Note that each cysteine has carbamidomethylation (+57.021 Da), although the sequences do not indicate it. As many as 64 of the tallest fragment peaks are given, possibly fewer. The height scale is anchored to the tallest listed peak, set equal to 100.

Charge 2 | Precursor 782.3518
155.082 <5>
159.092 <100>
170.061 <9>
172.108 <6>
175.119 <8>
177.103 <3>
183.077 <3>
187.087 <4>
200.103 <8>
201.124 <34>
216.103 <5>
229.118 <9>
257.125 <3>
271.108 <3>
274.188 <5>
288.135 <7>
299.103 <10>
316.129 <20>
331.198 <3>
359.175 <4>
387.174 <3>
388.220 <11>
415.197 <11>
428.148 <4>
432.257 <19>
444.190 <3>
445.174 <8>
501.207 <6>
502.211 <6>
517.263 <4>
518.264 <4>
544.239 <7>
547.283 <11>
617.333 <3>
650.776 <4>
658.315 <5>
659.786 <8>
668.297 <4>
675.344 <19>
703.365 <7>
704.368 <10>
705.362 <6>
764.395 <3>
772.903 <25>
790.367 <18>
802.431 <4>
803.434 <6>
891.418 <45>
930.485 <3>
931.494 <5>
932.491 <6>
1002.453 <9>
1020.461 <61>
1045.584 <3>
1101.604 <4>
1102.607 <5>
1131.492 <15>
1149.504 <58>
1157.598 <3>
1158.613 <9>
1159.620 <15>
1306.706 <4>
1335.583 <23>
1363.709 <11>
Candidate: DIWEETDQDGTVR
Confidence: 99%
Modifications: none
Formula: C65H98N18O27
Explained intensity: 68%
Bond coverage: 10 of 12
Protein's organism: Ramazzottius varieornatus
Observed mass: 1562.689 Da
Order taken from the database: D1-I2, G10-T11
Peak identities:
* 175.12 = y1 +R
* 274.19 = y2 +V
* 432.26 = y4 +GT
* 547.28 = y5 +D
* 675.34 = y6 +Q
* 790.37 = y7 +D
* 891.42 = y8 +T
* 1020.46 = y9 +E
* 1149.50 = y10 +E
* 1335.58 = y11 +W
* 668.30 = y11^2+
* 229.12 = b2 +DI
* 415.20 = b3 +W
* 544.24 = b4 +E
* 658.32 = y6-17
* 387.17 = y7-17^2+
* 1002.45 = y9-18
* 1131.49 = y10-18
* 659.79 = y11-17^2+
* 201.12 = a2
* 288.14 = int WE-28
* 316.13 = int WE
* 445.17 = int WEE
* 159.09 = imm(W)
Likely also present: QAGFGGLQVSVEGPSK (2+, m/z 780.91): b2 200.10, b3 257.13, y3 331.20, y4 388.22, y5 517.26, y7 703.37, y8 802.43, y9 930.49

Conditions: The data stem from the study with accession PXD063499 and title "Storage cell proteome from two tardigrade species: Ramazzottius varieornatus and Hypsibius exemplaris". The study covers Ramazzottius varieornatus and Hypsibius exemplaris. Recorded for this sample: material: storage cells; treatment: starved 48 h. Peptides were produced with trypsin as the protease. Instrument = Orbitrap Exploris 480; fragmentation = HCD.